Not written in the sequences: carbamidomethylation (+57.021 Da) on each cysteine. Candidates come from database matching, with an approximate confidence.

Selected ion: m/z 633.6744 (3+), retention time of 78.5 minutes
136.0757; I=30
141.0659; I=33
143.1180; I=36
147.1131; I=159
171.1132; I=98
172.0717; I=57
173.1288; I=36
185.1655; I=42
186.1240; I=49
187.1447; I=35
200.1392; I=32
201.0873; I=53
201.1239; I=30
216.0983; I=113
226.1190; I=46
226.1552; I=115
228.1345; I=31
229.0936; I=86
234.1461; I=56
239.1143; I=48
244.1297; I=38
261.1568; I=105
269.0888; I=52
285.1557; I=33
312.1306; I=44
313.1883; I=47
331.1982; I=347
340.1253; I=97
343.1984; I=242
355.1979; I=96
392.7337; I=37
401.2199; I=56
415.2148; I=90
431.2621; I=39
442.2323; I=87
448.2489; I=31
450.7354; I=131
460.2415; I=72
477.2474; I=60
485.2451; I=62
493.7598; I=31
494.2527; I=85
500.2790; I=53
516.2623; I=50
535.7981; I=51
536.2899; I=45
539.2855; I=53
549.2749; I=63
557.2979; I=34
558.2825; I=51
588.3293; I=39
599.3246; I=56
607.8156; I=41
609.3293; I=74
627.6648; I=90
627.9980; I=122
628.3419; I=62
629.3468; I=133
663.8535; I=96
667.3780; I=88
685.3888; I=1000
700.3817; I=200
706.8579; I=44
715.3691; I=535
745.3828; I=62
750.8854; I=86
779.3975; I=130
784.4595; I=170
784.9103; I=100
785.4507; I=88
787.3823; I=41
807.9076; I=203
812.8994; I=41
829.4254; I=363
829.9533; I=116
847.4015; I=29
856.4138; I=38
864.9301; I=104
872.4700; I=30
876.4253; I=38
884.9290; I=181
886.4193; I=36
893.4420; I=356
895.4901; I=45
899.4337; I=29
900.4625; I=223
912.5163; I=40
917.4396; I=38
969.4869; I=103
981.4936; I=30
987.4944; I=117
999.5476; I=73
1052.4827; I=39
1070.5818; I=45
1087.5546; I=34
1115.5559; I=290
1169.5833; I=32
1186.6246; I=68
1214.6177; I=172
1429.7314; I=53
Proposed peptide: IRDMIAEASQVPKEPSK
P(correct): 99%
Alternatives: nothing close
PTMs: none | Monoisotopic mass: 1897.9931 Da | Mass error: +4.3 ppm | Intensity explained: 59% | Protein match: Large ribosomal subunit protein mL62 (Mrpl58, Q8R035) | Location: 154-170 | Order taken from the database: I1-M4, P12-K13
Assigned peaks: y1 = 147.1131, internal QV-CO = 200.1392, internal AE = 201.0873, internal SQ = 216.0983, internal PK = 226.1552, internal QV = 228.1345, y2 = 234.1461, y3-H2O = 313.1883, y3 = 331.1982, y6²⁺ = 343.1984, internal PKE = 355.1979, y7²⁺ = 392.7337, b7²⁺ = 415.2148, y4-H2O = 442.2323, y8-NH3²⁺ = 448.2489, b8²⁺ = 450.7354, y4 = 460.2415, b9-H2O²⁺ = 485.2451, b9²⁺ = 494.2527, y9²⁺ = 500.2790, b4 = 516.2623, y10²⁺ = 535.7981, internal PKEPS = 539.2855, b10-H2O²⁺ = 549.2749, b10²⁺ = 558.2825, b11²⁺ = 607.8156, precursor-H2O³⁺ = 627.6648, precursor-NH3³⁺ = 627.9980, b5 = 629.3468, y6-H2O = 667.3780, y6 = 685.3888, b6 = 700.3817, y7 = 784.4595, b14²⁺ = 784.9103, b7 = 829.4254, a8 = 872.4700, y8-NH3 = 895.4901, b8 = 900.4625, y8 = 912.5163, b9-H2O = 969.4869, b9 = 987.4944, y9 = 999.5476, y10 = 1070.5818, a10 = 1087.5546, b10 = 1115.5559, a11 = 1186.6246, b11 = 1214.6177

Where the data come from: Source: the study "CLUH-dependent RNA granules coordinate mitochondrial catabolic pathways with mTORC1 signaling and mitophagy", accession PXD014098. The specimen is from Mus musculus. Sample details: material: primary hepatocytes; genotype: liver-specific Cluh knockout. The protein sample was treated with trypsin for digestion. The measurements used Q Exactive as the mass spectrometer and HCD for fragmentation.